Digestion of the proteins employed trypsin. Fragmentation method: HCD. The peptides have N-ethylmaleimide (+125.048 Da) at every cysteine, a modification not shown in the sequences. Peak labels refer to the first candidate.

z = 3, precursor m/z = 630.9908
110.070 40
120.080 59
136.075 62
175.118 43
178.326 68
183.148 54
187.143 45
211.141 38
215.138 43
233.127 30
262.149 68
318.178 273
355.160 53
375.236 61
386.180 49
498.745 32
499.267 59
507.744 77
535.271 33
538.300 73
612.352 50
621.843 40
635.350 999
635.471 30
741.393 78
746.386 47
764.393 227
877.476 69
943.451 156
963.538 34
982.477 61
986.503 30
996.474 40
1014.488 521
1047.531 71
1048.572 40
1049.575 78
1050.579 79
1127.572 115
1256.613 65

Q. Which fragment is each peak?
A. y1 at 175.118, y2 at 262.149, y3 at 375.236, y4 at 538.300, y5 at 635.350, y5(2+) at 318.178, y6 at 764.393, y7 at 877.476, b3 at 386.180, b4 at 499.267, b5 at 612.352, b6 at 741.393, b8 at 943.451, b9 at 1014.488, b9(2+) at 507.744, b10 at 1127.572, b11 at 1256.613, y6-18 at 746.386, b9-18 at 996.474, b9-18(2+) at 498.745, immonium H at 110.070, immonium F at 120.080, immonium Y at 136.075

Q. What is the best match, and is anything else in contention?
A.
1. TFHILESDALEPYLSR (99%)

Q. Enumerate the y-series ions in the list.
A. y1, y2, y3, y4, y5, y6 and y7.

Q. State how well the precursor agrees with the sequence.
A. Theory gives m/z 630.9914; the error is then -0.9 ppm.